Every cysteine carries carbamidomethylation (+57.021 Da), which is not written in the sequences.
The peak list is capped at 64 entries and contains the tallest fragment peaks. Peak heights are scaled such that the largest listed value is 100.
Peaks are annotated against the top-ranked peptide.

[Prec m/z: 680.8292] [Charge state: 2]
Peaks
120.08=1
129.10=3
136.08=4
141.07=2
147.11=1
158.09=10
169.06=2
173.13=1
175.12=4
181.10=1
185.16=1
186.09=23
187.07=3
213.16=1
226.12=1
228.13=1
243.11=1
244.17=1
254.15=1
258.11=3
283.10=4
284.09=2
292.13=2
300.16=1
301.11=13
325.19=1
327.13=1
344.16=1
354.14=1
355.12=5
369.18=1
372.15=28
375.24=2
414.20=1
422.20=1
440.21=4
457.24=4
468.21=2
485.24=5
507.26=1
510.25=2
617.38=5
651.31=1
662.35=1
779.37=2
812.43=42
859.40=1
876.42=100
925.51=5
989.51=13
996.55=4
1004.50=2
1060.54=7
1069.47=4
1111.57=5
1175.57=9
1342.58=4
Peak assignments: a2 = 158.09; b2-NH3 = 169.06; y1 = 175.12; b2 = 186.09; AD internal = 187.07; PQ internal = 226.12; ADA internal = 258.11; b3-H2O = 283.10; b3-NH3 = 284.09; DAL internal = 300.16; b3 = 301.11; a4 = 344.16; b4-H2O = 354.14; b4-NH3 = 355.12; b4 = 372.15; y3 = 375.24; a5 = 457.24; b5-NH3 = 468.21; b5 = 485.24; y5 = 651.31; y6 = 779.37; y7-CH4SO = 812.43; y7-NH3 = 859.40; y7 = 876.42; y8-CH4SO = 925.51; y8 = 989.51; y9-CH4SO = 996.55; y9 = 1060.54; y10-CH4SO = 1111.57; y10 = 1175.57
Possible identities:
1. NADALPQM[+15.9949]ESIR: 99%
Precursor mass error: -1.0 ppm | Explained intensity: 85% | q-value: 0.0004 | Observed mass: 1359.644 Da | Residues the ladder does not order: N1-A2, M8-E9, S10-I11

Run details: In terms of species, the sample is from Nicotiana benthamiana. Conditions of this sample: material: leaf nuclear fractions and isolated Cajal bodies; extract: fluorescence-activated sorted nuclei and particles, crosslink reversed; method: label-free, Orbitrap Exploris 480, top20 HCD; pooled peak list. Digestion enzyme: trypsin. Fragment peaks have been charge-reduced to 1+ wherever their charge could be determined.